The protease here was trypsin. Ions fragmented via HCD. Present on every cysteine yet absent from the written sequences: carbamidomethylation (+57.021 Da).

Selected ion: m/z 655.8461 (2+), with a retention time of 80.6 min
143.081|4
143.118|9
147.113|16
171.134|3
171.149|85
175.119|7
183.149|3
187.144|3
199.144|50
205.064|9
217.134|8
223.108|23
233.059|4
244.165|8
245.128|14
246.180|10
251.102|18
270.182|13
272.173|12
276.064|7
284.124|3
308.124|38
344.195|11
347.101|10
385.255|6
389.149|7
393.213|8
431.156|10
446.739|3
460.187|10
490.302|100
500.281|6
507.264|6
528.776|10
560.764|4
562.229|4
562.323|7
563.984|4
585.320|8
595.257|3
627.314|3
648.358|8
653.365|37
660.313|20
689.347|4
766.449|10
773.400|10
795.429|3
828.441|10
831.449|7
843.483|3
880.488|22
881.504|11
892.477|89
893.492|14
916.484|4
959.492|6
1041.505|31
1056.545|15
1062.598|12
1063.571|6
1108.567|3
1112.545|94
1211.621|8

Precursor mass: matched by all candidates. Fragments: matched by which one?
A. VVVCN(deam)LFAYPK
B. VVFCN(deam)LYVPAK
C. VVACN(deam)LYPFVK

(C)
The matched b and y ions number 5 for A, 4 for B and 10 for C.

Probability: 99%
Annotation:
y4 490.302
y9 1112.545
a2 171.149
b2 199.144
y5 653.365
y8 1041.505
y1 147.113
internal PF 245.128
b3 270.182
internal PFV 344.195
internal ACN(deam) 347.101
y6 766.449
y2 246.180
internal ACN(deam)L 460.187
y10 1211.621
internal PF-CO 217.134
internal CN(deam)L 389.149
internal CN(deam) 276.064
internal YPFV 507.264